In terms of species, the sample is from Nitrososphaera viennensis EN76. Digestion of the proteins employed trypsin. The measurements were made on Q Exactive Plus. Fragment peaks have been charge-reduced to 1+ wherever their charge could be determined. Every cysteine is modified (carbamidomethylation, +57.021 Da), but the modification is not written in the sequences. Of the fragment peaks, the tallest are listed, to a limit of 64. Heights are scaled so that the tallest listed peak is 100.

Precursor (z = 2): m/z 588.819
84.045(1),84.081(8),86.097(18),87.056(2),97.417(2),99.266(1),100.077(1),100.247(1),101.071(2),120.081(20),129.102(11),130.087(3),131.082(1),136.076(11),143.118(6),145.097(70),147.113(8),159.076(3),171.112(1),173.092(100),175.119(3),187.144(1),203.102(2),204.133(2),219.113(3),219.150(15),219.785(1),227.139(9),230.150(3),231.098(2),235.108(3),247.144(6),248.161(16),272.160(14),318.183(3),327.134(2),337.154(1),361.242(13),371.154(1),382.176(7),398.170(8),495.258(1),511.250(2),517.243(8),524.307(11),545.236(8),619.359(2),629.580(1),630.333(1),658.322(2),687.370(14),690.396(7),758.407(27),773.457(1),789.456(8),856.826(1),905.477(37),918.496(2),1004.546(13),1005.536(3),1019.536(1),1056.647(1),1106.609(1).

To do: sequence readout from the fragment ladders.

With a charge of 2+, the precursor at m/z 588.819 amounts to 1175.623 Da as a neutral molecule.

y series, reading in from the C-terminus, initial value water plus a proton (19.018):
y1 147.113: +128.095 = K
y2 248.161: +101.048 = T
y3 361.242: +113.081 = L/I
y4 524.307: +163.065 = Y
y5 687.370: +163.063 = Y
y6 758.407: +71.037 = A
y7 905.477: +147.070 = F
y8 1004.546: +99.069 = V
Final y -> MH+: 172.08 = a gap that could be A + T

b-ion series, N-terminus onward, starting at 1.007 (a proton):
b2 173.092: +172.085 = a gap that could be A + T
b3 272.160: +99.068 = V

These steps get as far as [172.085]VFAYYLTK, leaving the gaps open. Each L may be isoleucine.

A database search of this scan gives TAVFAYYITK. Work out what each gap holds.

TA accounts for the 172.085 gap (calc. 172.085).
Total: 1175.623 Da calculated, 1175.623 Da from the precursor.

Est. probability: 99%
Assignments:
84.081	immonium K-NH3
86.097	immonium L/I
120.081	immonium F
129.102	y1-H2O
130.087	y1-NH3
136.076	immonium Y
143.118	internal-AV-CO
145.097	a2
147.113	y1
171.112	internal-AV
173.092	b2
219.113	internal-FA
219.150	internal-VF-CO
230.150	y2-H2O
235.108	internal-AY
247.144	internal-VF
248.161	y2
272.160	b3
318.183	internal-AVF
327.134	internal-YY
361.242	y3
382.176	internal-FAY
398.170	internal-AYY
524.307	y4
545.236	internal-FAYY
687.370	y5
758.407	y6
905.477	y7
1004.546	y8